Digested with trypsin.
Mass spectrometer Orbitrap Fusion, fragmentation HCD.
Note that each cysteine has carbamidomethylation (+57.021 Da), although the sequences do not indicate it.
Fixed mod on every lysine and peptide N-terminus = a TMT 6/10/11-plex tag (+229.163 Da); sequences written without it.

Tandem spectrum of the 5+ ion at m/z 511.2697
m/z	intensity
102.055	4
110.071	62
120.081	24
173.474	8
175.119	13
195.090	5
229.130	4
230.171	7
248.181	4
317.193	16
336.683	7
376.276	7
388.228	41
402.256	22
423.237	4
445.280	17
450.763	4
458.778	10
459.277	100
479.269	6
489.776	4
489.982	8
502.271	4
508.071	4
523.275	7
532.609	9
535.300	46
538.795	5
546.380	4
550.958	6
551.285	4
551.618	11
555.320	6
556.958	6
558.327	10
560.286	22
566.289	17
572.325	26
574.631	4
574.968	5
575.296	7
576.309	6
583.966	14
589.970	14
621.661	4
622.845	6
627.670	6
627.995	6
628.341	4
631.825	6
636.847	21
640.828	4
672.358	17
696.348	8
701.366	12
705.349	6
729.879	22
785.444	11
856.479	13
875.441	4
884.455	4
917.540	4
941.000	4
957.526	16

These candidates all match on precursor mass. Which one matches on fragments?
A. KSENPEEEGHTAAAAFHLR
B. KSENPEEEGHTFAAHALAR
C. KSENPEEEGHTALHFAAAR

C
Count the b and y ions that match: 19 for A, 16 for B and 26 for C.

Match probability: 99%
What each peak is:
102.055	immonium E
110.071	immonium H
120.081	immonium F
175.119	y_1
195.090	int. GH
229.130	y_2-NH3
230.171	intact tag
317.193	y_3
336.683	y_6²⁺
388.228	y_4
402.256	b_3²⁺
423.237	int. HTAL
450.763	b_4-NH3²⁺
459.277	b_4²⁺
479.269	y_9²⁺
532.609	b_10³⁺
535.300	y_5
538.795	y_10-H2O²⁺
566.289	b_11³⁺
572.325	b_6²⁺
576.309	y_11²⁺
589.970	b_12³⁺
627.670	b_13³⁺
628.341	b_7-NH3²⁺
631.825	y_12-H2O²⁺
636.847	b_7²⁺
640.828	y_12²⁺
672.358	y_6
696.348	y_13-H2O²⁺
701.366	b_8²⁺
705.349	y_13²⁺
729.879	b_9²⁺
785.444	y_7
856.479	y_8
875.441	b_12-H2O²⁺
884.455	b_12²⁺
917.540	b_4
941.000	b_13²⁺
957.526	y_9